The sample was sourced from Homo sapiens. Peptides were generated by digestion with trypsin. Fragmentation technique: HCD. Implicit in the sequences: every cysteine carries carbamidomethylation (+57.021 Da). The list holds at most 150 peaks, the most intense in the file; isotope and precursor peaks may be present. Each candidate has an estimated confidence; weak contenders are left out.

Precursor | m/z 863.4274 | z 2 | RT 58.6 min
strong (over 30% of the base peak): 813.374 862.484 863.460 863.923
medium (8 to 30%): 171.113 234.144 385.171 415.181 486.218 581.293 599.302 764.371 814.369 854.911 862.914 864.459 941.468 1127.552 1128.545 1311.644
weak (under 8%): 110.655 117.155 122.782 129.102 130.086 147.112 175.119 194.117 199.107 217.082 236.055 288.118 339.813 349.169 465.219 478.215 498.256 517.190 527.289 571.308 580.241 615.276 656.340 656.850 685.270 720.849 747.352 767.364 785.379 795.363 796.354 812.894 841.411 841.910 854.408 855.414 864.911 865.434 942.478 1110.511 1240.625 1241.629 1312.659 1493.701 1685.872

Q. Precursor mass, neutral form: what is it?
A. M = (m/z − 1.00728) × 2 = 1724.840 Da.

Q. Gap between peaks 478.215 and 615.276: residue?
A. The difference is 137.061, which corresponds to histidine (H), residue mass 137.059.

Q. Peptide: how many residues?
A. 15 amino acid residues.

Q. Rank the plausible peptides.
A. TPSEALWKPTHEDSK, 0.99

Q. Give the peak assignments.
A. {"129.102": "y1-H2O", "130.086": "y1-NH3", "147.112": "y1", "171.113": "a2", "199.107": "b2", "217.082": "SE internal", "234.144": "y2", "288.118": "SEA internal", "349.169": "y3", "385.171": "PSEA internal", "415.181": "b4", "478.215": "y4", "486.218": "b5", "498.256": "PSEAL internal", "571.308": "a6", "581.293": "b6-H2O", "599.302": "b6", "615.276": "y5", "656.340": "y11++", "720.849": "y12++", "764.371": "y13++", "767.364": "b7-H2O", "785.379": "b7", "795.363": "y7-H2O", "796.354": "y7-NH3", "812.894": "y14++", "813.374": "y7", "854.408": "p-H2O++", "854.911": "p-NH3++", "855.414": "p-NH3++ M+1", "941.468": "y8", "942.478": "y8 M+1", "1110.511": "y9-NH3", "1127.552": "y9", "1128.545": "y9 M+1", "1240.625": "y10", "1241.629": "y10 M+1"}

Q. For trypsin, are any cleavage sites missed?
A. Missed cleavages: none.

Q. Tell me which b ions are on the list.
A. b2, b4, b5, b6 and b7.